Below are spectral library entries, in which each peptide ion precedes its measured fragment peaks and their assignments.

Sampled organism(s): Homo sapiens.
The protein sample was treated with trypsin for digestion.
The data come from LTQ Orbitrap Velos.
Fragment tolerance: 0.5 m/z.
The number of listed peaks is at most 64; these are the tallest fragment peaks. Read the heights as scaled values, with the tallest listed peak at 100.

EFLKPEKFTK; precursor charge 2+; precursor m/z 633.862
259.1 2
277.1 2
366.1 1
390.1 2 = b(3)+
395.3 3 = y(3)+
430.7 3
439.4 3 = y(7)++
450.0 2
495.8 2
500.4 2
504.8 4
518.5 2
523.3 4 = y(4)+
528.9 1
550.2 1
552.4 2
560.9 6
569.6 18 = y(9)++
570.4 2
574.2 1
580.3 1
593.0 2
594.6 4
598.3 2
599.4 2
602.6 2
603.8 6
605.6 2
606.7 5
607.4 2
608.6 2
612.0 3
615.9 37
616.8 2
621.5 6
624.9 100 = prec-H2O++
658.4 1
678.2 2
718.6 2
725.9 3
731.3 7 = y(6)-H2O+
732.4 1
733.9 1
744.5 4 = b(6)+
749.4 37 = y(6)+
750.6 2 = y(6)+ iso1
754.5 2
760.8 2
777.1 3
784.4 2
793.4 3
794.3 2
826.1 2
847.4 3
856.7 7
857.9 2
872.3 2
877.4 5 = y(7)+
878.6 1 = y(7)+ iso1
924.5 2
1001.8 1
1019.6 3 = b(8)+
1102.5 5
1120.6 4 = b(9)+
Estimated confidence: 0.99